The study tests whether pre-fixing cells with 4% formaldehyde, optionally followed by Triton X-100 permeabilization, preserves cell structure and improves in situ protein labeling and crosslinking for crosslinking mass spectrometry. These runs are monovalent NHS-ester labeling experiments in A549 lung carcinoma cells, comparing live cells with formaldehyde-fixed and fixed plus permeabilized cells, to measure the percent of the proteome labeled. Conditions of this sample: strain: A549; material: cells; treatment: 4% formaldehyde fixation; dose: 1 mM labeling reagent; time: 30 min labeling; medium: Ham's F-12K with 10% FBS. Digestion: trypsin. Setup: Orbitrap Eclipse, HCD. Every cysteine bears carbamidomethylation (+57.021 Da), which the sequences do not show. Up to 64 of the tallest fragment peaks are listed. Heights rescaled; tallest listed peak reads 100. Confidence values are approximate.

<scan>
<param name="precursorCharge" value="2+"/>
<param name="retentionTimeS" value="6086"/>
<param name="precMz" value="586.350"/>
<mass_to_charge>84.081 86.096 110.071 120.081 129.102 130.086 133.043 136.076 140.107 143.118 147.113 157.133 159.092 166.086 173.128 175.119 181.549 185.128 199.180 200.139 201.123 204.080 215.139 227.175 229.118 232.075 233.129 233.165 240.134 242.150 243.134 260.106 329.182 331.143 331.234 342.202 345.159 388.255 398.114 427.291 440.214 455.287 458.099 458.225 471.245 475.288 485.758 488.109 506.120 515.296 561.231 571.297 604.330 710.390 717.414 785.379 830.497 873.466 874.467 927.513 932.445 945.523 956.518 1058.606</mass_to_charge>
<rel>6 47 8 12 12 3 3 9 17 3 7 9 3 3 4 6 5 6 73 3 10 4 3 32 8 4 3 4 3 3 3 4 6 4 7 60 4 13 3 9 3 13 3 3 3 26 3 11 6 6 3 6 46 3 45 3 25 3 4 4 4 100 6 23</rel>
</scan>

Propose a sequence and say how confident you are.
ILDLIESGK[+56.0262]K
Certainty: 90%
Competing matches: none in contention

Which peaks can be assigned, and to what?
m/z 147.113: y1
m/z 331.234: y2
m/z 388.255: y3
m/z 475.288: y4
m/z 604.330: y5
m/z 717.414: y6
m/z 830.497: y7
m/z 945.523: y8
m/z 1058.606: y9
m/z 227.175: b2
m/z 342.202: b3
m/z 455.287: b4
m/z 129.102: y1-18
m/z 130.086: y1-17
m/z 927.513: y8-18
m/z 199.180: a2
m/z 427.291: a4
m/z 201.123: int(LD-28)
m/z 215.139: int(IE-28)
m/z 229.118: int(LD)
m/z 242.150: int(GK[+56.0262])
m/z 243.134: int(IE)
m/z 329.182: int(SGK[+56.0262])
m/z 458.225: int(ESGK[+56.0262])
m/z 471.245: int(DLIE)
m/z 84.081: Imm-K-17
m/z 86.096: Imm-L/I

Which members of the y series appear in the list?
y1, y2, y3, y4, y5, y6, y7, y8 and y9.

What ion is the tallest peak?
The ion observed at m/z 945.523 is y8. It represents the last 8 residues (DLIESGKK), charge 1+.

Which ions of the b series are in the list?
b2, b3 and b4.